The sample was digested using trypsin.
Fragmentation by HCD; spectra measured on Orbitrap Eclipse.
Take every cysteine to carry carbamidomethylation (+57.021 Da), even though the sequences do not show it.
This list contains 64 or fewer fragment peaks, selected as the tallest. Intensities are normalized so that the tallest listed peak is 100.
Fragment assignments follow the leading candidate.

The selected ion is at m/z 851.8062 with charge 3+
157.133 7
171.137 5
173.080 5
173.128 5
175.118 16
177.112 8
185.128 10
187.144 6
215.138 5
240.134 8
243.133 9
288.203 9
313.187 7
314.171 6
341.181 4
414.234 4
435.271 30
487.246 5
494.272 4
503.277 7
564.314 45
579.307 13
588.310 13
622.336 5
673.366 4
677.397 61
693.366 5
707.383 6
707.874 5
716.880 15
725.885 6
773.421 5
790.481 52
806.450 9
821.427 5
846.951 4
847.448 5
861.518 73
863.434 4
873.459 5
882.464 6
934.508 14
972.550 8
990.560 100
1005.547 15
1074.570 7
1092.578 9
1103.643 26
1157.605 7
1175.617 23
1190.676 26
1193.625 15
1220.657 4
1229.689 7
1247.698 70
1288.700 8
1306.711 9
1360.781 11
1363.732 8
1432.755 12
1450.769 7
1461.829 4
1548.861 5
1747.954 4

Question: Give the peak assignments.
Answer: 175.118 y1, 288.203 y2, 435.271 y3, 564.314 y4, 677.397 y5, 790.481 y6, 861.518 y7, 990.560 y8, 1103.643 y9, 1190.676 y10, 1247.698 y11, 1360.781 y12, 1461.829 y13, 1548.861 y14, 1747.954 y16, 1220.657 y23++, 185.128 b2, 313.187 b3, 414.234 b4, 707.383 b7, 806.450 b8, 934.508 b9, 1005.547 b10, 503.277 b10++, 1092.578 b11, 1193.625 b12, 1306.711 b13, 1363.732 b14, 1450.769 b15, 725.885 b15++, 846.951 b17++, 882.464 b18++, 972.550 y8-H2O, 1229.689 y11-H2O, 494.272 b10-H2O++, 1074.570 b11-H2O, 1175.617 b12-H2O, 588.310 b12-H2O++, 1288.700 b13-H2O, 673.366 b14-H2O++, 1432.755 b15-H2O, 716.880 b15-H2O++, 773.421 b16-H2O++, 873.459 b18-H2O++, 157.133 a2, 187.144 internal TL-CO, 215.138 internal TL, 243.133 internal LE, 314.171 internal LEA, 847.448 b17++ 13C

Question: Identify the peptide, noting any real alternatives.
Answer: LAQTGVHVQASTLGSLEALLEFLR
Posterior probability: 99%

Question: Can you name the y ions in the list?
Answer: y1, y2, y3, y4, y5, y6, y7, y8, y9, y10, y11, y12, y13, y14, y16 and y23.

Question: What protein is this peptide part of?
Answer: Eukaryotic translation initiation factor 5B (eIF5B, Q9NJH7), residues 900 to 923 (not unique: other genes encoding it, 2).

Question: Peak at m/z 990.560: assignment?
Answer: For m/z 990.560, the assignment is y8: the last 8 residues (EALLEFLR), charge 1+.

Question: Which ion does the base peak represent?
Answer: The annotation at m/z 990.560 is y8, which stands for the last 8 residues (EALLEFLR), charge 1+.